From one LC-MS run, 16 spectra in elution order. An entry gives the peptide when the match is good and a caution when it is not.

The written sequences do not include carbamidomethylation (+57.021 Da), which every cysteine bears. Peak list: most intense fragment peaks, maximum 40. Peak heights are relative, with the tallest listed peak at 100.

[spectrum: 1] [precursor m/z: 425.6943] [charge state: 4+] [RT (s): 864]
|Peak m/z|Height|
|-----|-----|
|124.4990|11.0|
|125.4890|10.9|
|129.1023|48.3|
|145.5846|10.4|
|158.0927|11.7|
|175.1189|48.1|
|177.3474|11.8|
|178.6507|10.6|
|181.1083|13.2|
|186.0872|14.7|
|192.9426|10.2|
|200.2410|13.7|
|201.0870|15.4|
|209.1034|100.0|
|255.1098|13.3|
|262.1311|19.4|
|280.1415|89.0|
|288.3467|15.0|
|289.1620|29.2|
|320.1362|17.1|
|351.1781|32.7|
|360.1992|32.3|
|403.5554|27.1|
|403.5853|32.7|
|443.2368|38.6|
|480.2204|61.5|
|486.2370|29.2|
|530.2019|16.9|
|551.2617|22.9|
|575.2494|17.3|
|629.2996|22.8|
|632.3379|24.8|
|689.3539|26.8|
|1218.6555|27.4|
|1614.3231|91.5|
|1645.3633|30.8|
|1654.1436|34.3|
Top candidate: AAHAEANADRADM(ox)ANR
Reliability: 0.90
Calculated monoisotopic mass: 1698.7492 Da; Backbone bonds with an ion: 7 of 15; Residues whose order the peaks leave open: A1-H3, N7-M13
Annotation:
158.0927  y1-NH3
175.1189  y1
262.1311  b3-H2O
280.1415  b3
289.1620  y2
351.1781  b4
360.1992  y3
443.2368  y4-CH4SO
480.2204  b5
551.2617  b6
629.2996  y6-CH4SO

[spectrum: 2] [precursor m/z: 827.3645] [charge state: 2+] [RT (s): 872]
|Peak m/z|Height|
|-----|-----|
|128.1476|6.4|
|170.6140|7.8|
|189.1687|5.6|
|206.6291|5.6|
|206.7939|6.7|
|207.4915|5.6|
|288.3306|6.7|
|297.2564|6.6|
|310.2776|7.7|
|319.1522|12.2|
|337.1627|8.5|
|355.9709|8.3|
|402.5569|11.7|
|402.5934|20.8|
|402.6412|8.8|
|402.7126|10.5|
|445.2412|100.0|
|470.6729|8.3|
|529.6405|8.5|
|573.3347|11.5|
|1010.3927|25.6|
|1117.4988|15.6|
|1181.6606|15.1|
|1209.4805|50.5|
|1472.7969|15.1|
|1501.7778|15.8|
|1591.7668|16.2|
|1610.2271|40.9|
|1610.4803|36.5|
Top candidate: AQHCETGCHKPGSGK
Reliability: 0.60
Could also be: another sequence or form, probability 0.40
Annotation:
319.1522  b3-H2O
337.1627  b3
445.2412  y5
573.3347  y6
1209.4805  b10

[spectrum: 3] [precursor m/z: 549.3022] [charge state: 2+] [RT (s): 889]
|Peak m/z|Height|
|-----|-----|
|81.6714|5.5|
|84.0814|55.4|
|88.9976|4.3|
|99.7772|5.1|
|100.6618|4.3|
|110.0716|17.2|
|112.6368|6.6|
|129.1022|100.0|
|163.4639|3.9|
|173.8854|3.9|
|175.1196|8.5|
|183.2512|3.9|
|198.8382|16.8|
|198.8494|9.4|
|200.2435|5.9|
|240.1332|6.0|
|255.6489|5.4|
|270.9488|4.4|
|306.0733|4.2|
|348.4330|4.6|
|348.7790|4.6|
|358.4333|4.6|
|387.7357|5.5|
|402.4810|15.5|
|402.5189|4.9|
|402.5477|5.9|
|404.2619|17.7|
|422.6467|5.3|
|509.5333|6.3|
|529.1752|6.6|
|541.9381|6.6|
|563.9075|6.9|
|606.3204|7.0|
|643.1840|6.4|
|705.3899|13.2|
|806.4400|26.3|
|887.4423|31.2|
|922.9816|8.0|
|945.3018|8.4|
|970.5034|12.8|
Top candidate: KYTVSDTRK
Reliability: 0.90
Calculated monoisotopic mass: 1096.5877 Da; Backbone bonds with an ion: 4 of 8; Residues whose order the peaks leave open: K1-Y2, S5-D6, T7-K9
Annotation:
84.0814  immonium K-NH3
129.1022  y1-H2O
404.2619  y3
606.3204  y5
705.3899  y6
806.4400  y7

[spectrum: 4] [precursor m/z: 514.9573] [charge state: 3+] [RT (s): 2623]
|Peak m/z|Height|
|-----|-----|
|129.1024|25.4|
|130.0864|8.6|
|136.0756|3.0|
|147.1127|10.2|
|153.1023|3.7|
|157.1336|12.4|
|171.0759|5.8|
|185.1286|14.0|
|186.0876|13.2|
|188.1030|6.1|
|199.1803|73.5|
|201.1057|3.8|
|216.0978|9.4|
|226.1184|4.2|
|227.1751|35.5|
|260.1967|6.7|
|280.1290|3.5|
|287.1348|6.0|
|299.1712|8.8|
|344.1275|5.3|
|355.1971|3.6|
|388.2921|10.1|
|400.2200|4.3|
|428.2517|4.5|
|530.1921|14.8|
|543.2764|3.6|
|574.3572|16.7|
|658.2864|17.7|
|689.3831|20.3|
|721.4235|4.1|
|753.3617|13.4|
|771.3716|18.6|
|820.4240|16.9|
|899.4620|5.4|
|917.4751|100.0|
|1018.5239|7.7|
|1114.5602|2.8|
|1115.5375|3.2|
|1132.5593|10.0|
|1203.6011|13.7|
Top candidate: ILIANTPMDADKIK
Reliability: 0.99
Calculated monoisotopic mass: 1541.8487 Da; Backbone bonds with an ion: 11 of 13; Residues whose order the peaks leave open: A10-D11
Annotation:
129.1024  y1-H2O
130.0864  y1-NH3
147.1127  y1
157.1336  internal IA-CO
185.1286  internal IA
186.0876  internal AN
188.1030  internal NT-CO
199.1803  a2
216.0978  internal NT
227.1751  b2
260.1967  y2
287.1348  internal ANT
299.1712  internal IAN
344.1275  internal PMD
388.2921  y3
400.2200  internal IANT
428.2517  internal ADKI
530.1921  internal PMDAD
574.3572  y5
658.2864  internal PMDADK
689.3831  y6
820.4240  y7
899.4620  y8-H2O
917.4751  y8
1018.5239  y9
1114.5602  y10-H2O
1115.5375  y10-NH3
1132.5593  y10
1203.6011  y11

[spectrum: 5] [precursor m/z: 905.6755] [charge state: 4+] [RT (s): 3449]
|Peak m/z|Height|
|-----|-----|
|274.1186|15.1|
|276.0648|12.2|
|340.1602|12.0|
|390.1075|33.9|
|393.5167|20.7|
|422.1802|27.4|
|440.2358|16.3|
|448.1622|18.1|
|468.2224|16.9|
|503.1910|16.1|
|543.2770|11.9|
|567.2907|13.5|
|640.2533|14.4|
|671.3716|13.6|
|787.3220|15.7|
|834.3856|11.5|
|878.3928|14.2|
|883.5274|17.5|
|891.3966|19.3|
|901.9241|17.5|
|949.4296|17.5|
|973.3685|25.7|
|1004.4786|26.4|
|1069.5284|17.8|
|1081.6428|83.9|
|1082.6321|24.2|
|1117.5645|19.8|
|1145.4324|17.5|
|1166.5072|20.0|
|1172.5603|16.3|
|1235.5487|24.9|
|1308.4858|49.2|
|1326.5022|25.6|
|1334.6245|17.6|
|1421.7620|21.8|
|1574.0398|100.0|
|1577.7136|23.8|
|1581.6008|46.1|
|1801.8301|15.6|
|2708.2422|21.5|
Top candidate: CDNLSADGASVIGLQM(ox)GLPQNQVASQAGM(ox)SFGAHR
Reliability: 0.90
Calculated monoisotopic mass: 3618.6613 Da; Backbone bonds with an ion: 9 of 34; Residues whose order the peaks leave open: C1-D2, S5-L18, P19-Q22, A24-Q26, G28-F31, G32-R35
Annotation:
276.0648  b2
340.1602  internal PQN
390.1075  b3
440.2358  y4
468.2224  internal PQNQ
503.1910  b4
567.2907  internal PQNQV
878.3928  y8
949.4296  y9
973.3685  b10-H2O
1235.5487  y12
1334.6245  y13
1801.8301  y17

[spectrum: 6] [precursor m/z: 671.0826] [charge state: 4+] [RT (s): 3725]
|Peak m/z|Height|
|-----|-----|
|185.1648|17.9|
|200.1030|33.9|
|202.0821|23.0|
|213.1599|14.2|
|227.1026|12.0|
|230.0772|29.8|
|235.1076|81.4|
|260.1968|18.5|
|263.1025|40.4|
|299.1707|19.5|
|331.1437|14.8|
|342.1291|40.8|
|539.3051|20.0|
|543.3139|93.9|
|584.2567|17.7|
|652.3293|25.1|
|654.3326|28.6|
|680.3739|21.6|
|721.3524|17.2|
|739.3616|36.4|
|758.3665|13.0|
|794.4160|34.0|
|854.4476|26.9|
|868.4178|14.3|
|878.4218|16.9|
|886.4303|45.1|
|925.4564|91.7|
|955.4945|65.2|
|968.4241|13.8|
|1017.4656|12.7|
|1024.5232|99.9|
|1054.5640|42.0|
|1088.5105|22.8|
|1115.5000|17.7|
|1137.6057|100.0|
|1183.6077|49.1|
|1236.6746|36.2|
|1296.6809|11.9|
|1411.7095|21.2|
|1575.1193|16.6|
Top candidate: NDPPKEAESFMAQVIVMNHPGEIK
Reliability: 0.90
Calculated monoisotopic mass: 2680.2989 Da; Backbone bonds with an ion: 11 of 23; Residues whose order the peaks leave open: N1-D2, P3-S9, M11-Q13, P20-E22, I23-K24
Annotation:
185.1648  internal VI-CO
200.1030  internal AQ
202.0821  a2
213.1599  internal VI
230.0772  b2
235.1076  internal SF
260.1968  y2
299.1707  internal AQV
331.1437  internal MAQ
543.3139  y5
652.3293  internal PPKEAE
680.3739  y6
794.4160  y7
925.4564  y8
968.4241  b9
1024.5232  y9
1115.5000  b10
1137.6057  y10
1236.6746  y11
Looks chimeric with: DFLPEDIEVTTVDNHLR (3+), giving b2 263.1025, y4 539.3051, y5 654.3326, y7 854.4476, y8 955.4945, y9 1054.5640, y10 1183.6077, y12 1411.7095

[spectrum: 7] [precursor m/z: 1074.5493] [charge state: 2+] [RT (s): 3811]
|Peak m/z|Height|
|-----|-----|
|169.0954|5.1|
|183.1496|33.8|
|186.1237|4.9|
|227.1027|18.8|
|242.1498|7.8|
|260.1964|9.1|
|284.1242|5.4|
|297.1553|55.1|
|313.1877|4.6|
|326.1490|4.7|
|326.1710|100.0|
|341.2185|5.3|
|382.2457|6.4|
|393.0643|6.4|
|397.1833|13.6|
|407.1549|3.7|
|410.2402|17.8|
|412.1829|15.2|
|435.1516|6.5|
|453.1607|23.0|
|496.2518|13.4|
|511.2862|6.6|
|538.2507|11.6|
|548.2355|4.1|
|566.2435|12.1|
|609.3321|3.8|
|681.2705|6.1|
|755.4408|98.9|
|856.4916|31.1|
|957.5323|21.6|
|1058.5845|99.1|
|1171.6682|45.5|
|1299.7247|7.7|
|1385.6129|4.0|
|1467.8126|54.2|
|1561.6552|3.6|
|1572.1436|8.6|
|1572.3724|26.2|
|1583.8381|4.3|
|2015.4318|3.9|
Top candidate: (pyro)-QDEPIDPAQITTTPNNAVLK
Reliability: 0.98
Calculated monoisotopic mass: 2147.0746 Da; Backbone bonds with an ion: 10 of 19; Residues whose order the peaks leave open: Q1-P4, P7-A8, P14-V18, L19-K20
Annotation:
169.0954  internal PA
227.1027  internal EP
242.1498  internal QI
260.1964  y2
284.1242  internal DPA
297.1553  internal PAQ
313.1877  internal AQI
326.1710  internal PID
397.1833  internal PNNA
410.2402  internal PAQI
412.1829  internal DPAQ
435.1516  b4-H2O
453.1607  b4
496.2518  internal PNNAV
511.2862  internal PAQIT
538.2507  a5
548.2355  b5-H2O
566.2435  b5
609.3321  internal PNNAVL
681.2705  b6
755.4408  y7
856.4916  y8
957.5323  y9
1058.5845  y10
1171.6682  y11
1299.7247  y12
1467.8126  y14

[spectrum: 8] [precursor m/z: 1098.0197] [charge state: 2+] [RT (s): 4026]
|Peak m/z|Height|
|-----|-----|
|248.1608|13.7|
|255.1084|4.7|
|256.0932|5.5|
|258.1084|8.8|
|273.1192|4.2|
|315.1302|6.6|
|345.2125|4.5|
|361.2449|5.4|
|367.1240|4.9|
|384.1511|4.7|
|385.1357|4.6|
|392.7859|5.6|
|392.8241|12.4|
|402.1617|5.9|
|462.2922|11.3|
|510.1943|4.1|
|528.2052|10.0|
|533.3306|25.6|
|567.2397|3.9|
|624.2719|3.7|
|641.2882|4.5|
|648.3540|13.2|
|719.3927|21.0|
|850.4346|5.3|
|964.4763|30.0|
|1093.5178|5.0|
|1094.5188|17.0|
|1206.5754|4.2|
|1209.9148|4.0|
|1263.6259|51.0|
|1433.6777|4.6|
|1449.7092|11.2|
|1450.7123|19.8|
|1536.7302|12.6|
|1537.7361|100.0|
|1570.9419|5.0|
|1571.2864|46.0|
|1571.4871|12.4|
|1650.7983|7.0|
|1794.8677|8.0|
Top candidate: GSQEGSISWGLENMADATLTK
Reliability: 0.99
Calculated monoisotopic mass: 2194.0212 Da; Backbone bonds with an ion: 14 of 20; Residues whose order the peaks leave open: G1-Q3, G5-I7, G10-L11, T20-K21
Annotation:
248.1608  y2
255.1084  b3-H2O
256.0932  b3-NH3
258.1084  internal QE
273.1192  b3
315.1302  internal QEG
361.2449  y3
384.1511  b4-H2O
385.1357  b4-NH3
402.1617  b4
462.2922  y4
528.2052  b6-H2O
533.3306  y5
641.2882  b7-H2O
648.3540  y6
719.3927  y7
850.4346  y8
964.4763  y9
1093.5178  y10
1263.6259  y12
1449.7092  y13
1536.7302  y14

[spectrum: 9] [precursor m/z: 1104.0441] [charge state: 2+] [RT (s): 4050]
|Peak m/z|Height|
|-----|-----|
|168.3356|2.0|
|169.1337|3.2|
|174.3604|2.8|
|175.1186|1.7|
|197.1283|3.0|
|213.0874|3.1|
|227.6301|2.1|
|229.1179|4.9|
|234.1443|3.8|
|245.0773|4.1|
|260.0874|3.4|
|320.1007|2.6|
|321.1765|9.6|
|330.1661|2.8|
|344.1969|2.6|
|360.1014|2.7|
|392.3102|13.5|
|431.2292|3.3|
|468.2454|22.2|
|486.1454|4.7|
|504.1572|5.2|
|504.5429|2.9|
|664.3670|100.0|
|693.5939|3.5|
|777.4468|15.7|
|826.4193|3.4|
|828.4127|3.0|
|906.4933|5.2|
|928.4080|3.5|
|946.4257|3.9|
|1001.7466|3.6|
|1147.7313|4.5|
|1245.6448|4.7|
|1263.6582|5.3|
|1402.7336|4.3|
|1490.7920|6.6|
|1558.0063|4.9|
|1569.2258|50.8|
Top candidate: SGDEDLTAGVQEVEIPVFSSK
Reliability: 0.90
Calculated monoisotopic mass: 2206.0641 Da; Backbone bonds with an ion: 8 of 20; Residues whose order the peaks leave open: S1-D3, E4-D5, L6-V13, P16-V17, S20-K21
Annotation:
169.1337  internal PV-CO
197.1283  internal PV
229.1179  internal DL
234.1443  y2
245.0773  internal DE
260.0874  b3
321.1765  y3
330.1661  internal DLT
344.1969  internal PVF
360.1014  internal DED
431.2292  internal PVFS
468.2454  y4
486.1454  b5-H2O
504.1572  b5
664.3670  y6
777.4468  y7
906.4933  y8
1245.6448  y11-NH3

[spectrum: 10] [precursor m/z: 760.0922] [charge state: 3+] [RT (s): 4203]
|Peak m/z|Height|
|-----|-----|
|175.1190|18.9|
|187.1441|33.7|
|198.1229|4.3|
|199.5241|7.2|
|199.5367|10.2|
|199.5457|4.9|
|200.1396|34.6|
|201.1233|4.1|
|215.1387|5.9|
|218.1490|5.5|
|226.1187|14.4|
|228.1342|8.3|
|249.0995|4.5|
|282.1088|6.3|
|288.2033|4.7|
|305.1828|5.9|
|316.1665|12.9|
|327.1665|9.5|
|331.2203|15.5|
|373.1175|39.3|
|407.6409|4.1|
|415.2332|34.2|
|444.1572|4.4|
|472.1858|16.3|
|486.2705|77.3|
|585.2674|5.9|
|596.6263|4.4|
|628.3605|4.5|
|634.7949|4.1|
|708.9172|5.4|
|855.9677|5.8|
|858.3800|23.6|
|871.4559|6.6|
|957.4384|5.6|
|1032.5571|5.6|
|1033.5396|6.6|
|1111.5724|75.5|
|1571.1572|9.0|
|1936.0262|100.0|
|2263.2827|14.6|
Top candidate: TIKPQTITTMLSNLLYERR
Reliability: 0.90
Calculated monoisotopic mass: 2277.2515 Da; Backbone bonds with an ion: 5 of 18; Residues whose order the peaks leave open: T1-I2, P4-Q5, T6-E17
Annotation:
175.1190  y1
187.1441  a2
215.1387  b2
327.1665  internal PQT
331.2203  y2
855.9677  y14^2
1032.5571  y17^2
1033.5396  y8-NH3
1936.0262  y16

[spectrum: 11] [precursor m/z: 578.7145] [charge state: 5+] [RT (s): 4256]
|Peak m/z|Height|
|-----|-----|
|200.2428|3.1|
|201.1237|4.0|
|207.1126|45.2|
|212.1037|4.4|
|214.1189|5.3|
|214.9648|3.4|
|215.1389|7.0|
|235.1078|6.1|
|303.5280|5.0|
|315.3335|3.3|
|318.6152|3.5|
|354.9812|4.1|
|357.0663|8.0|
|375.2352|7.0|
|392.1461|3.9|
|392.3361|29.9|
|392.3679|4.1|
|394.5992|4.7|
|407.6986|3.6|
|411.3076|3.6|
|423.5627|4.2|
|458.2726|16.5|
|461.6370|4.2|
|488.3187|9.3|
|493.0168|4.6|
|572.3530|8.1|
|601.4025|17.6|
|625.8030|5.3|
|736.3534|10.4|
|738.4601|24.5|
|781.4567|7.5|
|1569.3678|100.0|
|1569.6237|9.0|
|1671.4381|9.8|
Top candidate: VRPLDTVHQLMDLTSPNAYHLIVTR
Reliability: 0.60
Could also be: another sequence or form, probability 0.40
Annotation:
375.2352  y3
488.3187  y4
601.4025  y5
738.4601  y6
781.4567  b7

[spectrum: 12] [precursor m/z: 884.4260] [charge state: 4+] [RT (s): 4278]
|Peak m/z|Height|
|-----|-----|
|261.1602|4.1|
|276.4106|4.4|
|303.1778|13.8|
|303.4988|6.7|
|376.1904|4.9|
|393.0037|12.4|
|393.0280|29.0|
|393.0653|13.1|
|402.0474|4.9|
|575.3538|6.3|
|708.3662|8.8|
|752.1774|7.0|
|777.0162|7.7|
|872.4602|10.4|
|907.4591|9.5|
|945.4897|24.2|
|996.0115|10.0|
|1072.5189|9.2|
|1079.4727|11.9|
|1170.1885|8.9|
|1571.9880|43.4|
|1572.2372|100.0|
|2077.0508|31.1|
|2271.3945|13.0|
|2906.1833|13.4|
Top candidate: FLDSCGGSVGVYSQSTGVEVVREDVAQYIEQR
Reliability: 0.90
Calculated monoisotopic mass: 3533.6733 Da; Backbone bonds with an ion: 8 of 31; Residues whose order the peaks leave open: F1-L2, S4-V11, Y12-S15, G17-V25, A26-Q27, Y28-E30, Q31-R32
Annotation:
261.1602  b2
303.1778  y2
376.1904  b3
708.3662  y5
907.4591  y7
945.4897  y16^2
996.0115  y17^2
1079.4727  b11

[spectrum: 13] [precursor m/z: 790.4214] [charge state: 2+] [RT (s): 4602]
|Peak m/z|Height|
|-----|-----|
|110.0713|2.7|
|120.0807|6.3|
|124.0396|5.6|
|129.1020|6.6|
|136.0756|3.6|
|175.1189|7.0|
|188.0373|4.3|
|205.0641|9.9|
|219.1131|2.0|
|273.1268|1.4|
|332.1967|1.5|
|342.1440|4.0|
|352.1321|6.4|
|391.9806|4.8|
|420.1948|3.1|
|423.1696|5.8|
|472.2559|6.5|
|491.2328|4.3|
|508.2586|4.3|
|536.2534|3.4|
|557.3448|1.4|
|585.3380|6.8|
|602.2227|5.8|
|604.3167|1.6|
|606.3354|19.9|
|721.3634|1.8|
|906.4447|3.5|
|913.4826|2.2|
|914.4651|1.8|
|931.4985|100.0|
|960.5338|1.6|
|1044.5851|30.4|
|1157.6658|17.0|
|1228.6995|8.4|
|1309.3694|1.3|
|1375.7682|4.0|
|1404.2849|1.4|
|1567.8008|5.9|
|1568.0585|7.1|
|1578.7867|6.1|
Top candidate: GM(ox)FALLPLDNFGLR
Reliability: 0.99
Calculated monoisotopic mass: 1578.8228 Da; Backbone bonds with an ion: 8 of 13; Residues whose order the peaks leave open: G1-M2, P7-L8, N10-L13
Annotation:
120.0807  immonium F
175.1189  y1
205.0641  b2
219.1131  internal FA
332.1967  internal FAL
352.1321  b3
423.1696  b4
472.2559  b5-CH4SO
508.2586  a5
536.2534  b5
585.3380  b6-CH4SO
606.3354  y5
721.3634  y6
913.4826  y8-H2O
914.4651  y8-NH3
931.4985  y8
1044.5851  y9
1157.6658  y10
1228.6995  y11
1375.7682  y12

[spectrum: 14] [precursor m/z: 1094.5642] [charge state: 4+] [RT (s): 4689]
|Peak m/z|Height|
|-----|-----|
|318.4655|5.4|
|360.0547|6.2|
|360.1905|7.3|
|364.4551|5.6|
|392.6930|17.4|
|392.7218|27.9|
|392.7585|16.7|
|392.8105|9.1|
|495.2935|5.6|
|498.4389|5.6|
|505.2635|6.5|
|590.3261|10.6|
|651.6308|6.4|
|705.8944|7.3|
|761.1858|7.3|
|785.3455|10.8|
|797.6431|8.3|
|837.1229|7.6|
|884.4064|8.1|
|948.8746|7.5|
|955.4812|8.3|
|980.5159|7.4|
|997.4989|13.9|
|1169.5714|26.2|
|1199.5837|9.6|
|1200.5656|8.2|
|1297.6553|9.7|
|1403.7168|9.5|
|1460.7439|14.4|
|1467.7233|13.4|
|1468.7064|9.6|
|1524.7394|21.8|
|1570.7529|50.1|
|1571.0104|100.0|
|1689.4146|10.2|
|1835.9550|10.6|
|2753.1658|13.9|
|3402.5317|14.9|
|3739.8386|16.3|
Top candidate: RCFYASVLTAKPCLLEPVYLVEIQGPATAM(ox)GGIYSTLNR
Reliability: 0.90
Calculated monoisotopic mass: 4374.2215 Da; Backbone bonds with an ion: 10 of 38; Residues whose order the peaks leave open: R1-S6, T9-A10, P12-E16, P17-Q24, P26-M30, G31-Y34, S35-R39
Annotation:
360.1905  internal PVY
505.2635  internal YLVE
590.3261  y5
785.3455  b6
884.4064  b7
955.4812  b16^2
980.5159  y9
997.4989  b8
1169.5714  b10
1297.6553  b11
1403.7168  y14-CH4SO
1460.7439  y15-CH4SO
1467.7233  y14
1524.7394  y15

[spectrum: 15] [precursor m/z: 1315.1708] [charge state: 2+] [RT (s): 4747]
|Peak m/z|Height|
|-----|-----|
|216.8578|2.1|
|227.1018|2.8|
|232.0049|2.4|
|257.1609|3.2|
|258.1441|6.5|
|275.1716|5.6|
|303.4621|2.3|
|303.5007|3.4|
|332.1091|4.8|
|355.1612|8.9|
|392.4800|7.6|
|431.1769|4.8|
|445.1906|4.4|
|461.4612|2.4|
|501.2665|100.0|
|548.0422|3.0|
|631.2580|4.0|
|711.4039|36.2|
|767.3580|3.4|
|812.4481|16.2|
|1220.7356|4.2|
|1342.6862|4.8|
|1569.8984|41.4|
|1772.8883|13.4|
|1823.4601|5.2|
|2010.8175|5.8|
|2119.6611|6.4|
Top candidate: LSDEVAEIETSLMQGTLTPIPEQK
Reliability: 0.90
Calculated monoisotopic mass: 2628.3204 Da; Backbone bonds with an ion: 7 of 23; Residues whose order the peaks leave open: L1-E4, V5-I8, E9-L12, M13-L17, P19-I20, P21-E22, Q23-K24
Annotation:
227.1018  internal PE
257.1609  y2-H2O
258.1441  y2-NH3
275.1716  y2
332.1091  internal SDE
355.1612  internal PEQ
431.1769  internal SDEV
445.1906  b4
501.2665  y4
711.4039  y6
812.4481  y7
1342.6862  y12
1772.8883  y16

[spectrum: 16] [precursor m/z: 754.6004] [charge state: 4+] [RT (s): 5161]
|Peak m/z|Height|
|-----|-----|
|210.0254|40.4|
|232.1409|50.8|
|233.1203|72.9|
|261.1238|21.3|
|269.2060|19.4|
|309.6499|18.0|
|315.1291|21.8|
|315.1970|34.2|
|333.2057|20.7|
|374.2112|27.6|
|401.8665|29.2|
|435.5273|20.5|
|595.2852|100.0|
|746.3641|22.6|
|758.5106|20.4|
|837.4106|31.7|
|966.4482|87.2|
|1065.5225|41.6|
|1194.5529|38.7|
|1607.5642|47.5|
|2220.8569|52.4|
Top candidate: M(ox)IIGDEELDQSFELGQEVEELTFDGR
Reliability: 0.90
Calculated monoisotopic mass: 3014.3703 Da; Backbone bonds with an ion: 8 of 25; Residues whose order the peaks leave open: M1-I2, G4-Q16, E20-L21, T22-D24, G25-R26
Annotation:
232.1409  y2
261.1238  b2
315.1291  internal GQE
374.2112  b3
595.2852  y5
837.4106  y7
966.4482  y8
1065.5225  y9
1194.5529  y10

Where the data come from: The analysed material came from Schistosoma mansoni. The study maps the proteins of the esophagus and gut of adult Schistosoma mansoni to find vaccine candidates targeted by protective immunity. Dissected esophageal fragments and male heads were compared by shotgun proteomics with the posterior third of the male body, used as a reference proteome for relative quantification. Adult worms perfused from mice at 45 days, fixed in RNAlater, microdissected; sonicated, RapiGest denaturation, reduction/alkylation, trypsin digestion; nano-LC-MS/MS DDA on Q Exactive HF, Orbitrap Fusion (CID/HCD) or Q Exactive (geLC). The proteins were cleaved with trypsin.